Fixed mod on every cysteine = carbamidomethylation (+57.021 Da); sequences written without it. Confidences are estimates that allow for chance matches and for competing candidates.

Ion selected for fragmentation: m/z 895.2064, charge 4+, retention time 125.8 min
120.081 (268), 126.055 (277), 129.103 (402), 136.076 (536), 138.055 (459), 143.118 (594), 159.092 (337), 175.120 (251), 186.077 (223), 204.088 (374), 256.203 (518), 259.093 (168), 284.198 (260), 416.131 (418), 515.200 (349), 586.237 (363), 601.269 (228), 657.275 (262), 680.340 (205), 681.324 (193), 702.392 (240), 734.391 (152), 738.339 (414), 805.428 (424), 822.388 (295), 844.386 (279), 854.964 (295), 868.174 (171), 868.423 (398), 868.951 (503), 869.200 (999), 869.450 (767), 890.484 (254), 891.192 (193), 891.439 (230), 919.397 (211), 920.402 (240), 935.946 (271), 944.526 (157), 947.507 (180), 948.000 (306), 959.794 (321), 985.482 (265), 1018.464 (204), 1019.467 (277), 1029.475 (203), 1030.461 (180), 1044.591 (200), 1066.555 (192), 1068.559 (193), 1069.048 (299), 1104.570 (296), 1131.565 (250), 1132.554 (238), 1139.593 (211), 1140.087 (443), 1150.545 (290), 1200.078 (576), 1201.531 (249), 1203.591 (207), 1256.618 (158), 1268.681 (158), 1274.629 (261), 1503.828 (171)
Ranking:
#1 EIHETAYWNGVAANQNAVAAAQSHSAAISGAAAAVR: 0.90
Precursor error: +14.2 ppm | Intensity explained: 27% | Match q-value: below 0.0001 | Source protein: Putative cuticle protein (BmorCPH4, C0H6G0) | Protein positions: 78-113 | Protein's organism: Bombyx mori | Precursor neutral mass: 3576.796 Da | Stretches of unproven order: E1-A6, N9-G10, N14-Q15, A21-Q22, S23-H24, S25-I28, S29-V35
Ions assigned: Y immonium 136.076, W immonium 159.092, y(1) 175.120, b(10)^2 601.269, b(6) 681.324, y(8) 702.392, y(16)^2 734.391, y(18)^2 805.428, b(7) 844.386, y(19)^2 854.964, y(20)^2 890.484, y(21)^2 947.507, y(21)^2 isotope 948.000, b(8) 1030.461, y(12) 1044.591, y(23)^2 1068.559, y(25)^2 1139.593, y(25)^2 isotope 1140.087, b(10) 1201.531, y(14) 1268.681

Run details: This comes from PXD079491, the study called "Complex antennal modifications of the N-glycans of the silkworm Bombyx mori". Sample from Bombyx mori. The study characterises the N-glycome and N-glycoproteome of the silkworm Bombyx mori larvae and pupae, including virus-susceptible and virus-resistant strains, and finds glucuronylated and phosphorylcholine-modified glycans. The deposited run is a HILIC-enriched tryptic glycopeptide sample used to identify which proteins carry these glycans. Silkworm proteins, HILIC-enriched and trypsin-digested in solution (or gel bands in-gel digested), run on an Ultimate 3000 nano-HPLC with PepMap precolumn and a Q Exactive HF by LC-MS/MS. The sample: extract: HILIC glycopeptide enrichment, trypsin in-solution digest. Cleavage enzyme: trypsin. Which instrument and fragmentation? Q Exactive HF and HCD.